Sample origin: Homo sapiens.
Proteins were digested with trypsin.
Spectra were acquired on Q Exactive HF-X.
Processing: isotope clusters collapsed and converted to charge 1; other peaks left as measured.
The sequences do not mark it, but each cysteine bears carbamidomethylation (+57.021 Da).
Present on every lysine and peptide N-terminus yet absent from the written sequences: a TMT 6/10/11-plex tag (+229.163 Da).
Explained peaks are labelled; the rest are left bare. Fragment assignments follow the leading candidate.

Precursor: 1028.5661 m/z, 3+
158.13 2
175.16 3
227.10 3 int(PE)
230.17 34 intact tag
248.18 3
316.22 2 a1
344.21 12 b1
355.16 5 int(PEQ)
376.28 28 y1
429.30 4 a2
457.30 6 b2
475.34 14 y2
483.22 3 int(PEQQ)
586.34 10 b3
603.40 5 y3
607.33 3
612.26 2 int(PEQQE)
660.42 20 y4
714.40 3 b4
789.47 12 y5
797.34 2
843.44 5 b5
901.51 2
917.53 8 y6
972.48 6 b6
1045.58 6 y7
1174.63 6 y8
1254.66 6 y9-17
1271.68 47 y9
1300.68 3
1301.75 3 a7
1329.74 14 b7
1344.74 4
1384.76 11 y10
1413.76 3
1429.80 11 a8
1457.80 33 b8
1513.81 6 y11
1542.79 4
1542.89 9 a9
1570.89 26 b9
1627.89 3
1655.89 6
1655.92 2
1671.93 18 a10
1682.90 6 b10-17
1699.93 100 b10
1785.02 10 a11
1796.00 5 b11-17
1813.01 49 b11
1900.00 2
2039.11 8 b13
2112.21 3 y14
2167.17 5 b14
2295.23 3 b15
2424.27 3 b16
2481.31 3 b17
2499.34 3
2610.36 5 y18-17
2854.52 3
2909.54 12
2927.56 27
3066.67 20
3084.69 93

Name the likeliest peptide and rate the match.
NLEQEEKQLELPEQQEGQVK, 99%

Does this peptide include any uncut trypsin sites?
The missed-cleavage count is 1, with no cut after K7.